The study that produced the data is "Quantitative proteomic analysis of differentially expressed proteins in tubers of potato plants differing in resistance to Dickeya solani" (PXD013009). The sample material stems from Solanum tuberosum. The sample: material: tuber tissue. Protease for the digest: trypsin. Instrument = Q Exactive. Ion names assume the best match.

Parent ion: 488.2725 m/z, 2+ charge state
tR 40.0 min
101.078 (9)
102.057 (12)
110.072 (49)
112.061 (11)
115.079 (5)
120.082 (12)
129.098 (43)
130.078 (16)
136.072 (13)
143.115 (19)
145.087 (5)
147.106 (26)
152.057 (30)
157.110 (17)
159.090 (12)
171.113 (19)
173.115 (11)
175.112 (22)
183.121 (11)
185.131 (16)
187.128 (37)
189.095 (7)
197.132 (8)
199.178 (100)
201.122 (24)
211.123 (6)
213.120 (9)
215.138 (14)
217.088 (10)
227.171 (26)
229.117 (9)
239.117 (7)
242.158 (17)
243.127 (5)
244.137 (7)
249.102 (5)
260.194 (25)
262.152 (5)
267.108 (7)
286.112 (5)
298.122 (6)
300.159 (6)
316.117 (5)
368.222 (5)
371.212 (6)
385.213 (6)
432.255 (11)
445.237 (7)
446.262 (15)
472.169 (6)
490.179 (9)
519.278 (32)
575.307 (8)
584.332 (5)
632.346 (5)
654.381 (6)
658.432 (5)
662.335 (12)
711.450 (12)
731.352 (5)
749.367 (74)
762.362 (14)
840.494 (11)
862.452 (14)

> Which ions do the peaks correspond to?
| m/z | ion |
|---|---|
| 199.178 | a2 |
| 227.171 | b2 |
| 260.194 | y2 |
| 446.262 | y4 |
| 575.307 | y5 |
| 662.335 | y6 |
| 731.352 | y7-H2O |
| 749.367 | y7 |
| 862.452 | y8 |

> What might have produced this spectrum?
LLSSEGELK (99%)